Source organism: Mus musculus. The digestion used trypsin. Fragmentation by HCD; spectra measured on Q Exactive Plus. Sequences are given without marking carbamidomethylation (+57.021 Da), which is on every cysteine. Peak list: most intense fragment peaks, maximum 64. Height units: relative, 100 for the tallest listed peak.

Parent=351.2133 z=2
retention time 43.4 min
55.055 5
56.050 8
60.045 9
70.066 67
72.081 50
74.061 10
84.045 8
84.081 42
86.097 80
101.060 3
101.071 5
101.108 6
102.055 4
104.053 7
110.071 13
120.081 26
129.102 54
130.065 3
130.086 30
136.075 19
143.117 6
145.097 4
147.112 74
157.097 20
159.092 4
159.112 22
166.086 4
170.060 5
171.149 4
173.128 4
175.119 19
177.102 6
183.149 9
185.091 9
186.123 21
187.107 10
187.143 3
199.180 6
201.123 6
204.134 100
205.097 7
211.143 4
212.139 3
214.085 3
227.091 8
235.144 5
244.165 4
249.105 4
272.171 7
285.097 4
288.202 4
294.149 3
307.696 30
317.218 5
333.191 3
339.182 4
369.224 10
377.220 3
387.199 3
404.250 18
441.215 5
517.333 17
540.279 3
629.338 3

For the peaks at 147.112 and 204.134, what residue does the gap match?
The two peaks differ by 57.022; this matches glycine (G), residue mass 57.021.

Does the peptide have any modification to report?
None to report.

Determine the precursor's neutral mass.
700.412 Da, found by subtracting 1.00728 from the m/z and multiplying the difference by 2.

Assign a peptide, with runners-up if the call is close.
SPLSLGK [99%]

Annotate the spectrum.
mz,ion
204.13,y2
86.10,imm. L/I
147.11,y1
70.07,imm. P
129.10,y1-H2O
84.08,imm. K-NH3
307.70,y6^2
130.09,y1-NH3
186.12,y2-H2O
157.10,a2
404.25,y4
517.33,y5
187.11,y2-NH3
183.15,int. PL-CO
60.05,a1
185.09,b2
101.11,imm. K
201.12,int. LS
317.22,y3
173.13,int. LS-CO
211.14,int. PL

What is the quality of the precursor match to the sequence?
theoretical_mz=351.2132; error=+0.2 ppm.

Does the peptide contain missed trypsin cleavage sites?
It has none.

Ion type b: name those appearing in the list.
b2.

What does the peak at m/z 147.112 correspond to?
Ion y1 is the peak at m/z 147.112: the last residue (K), charge 1+.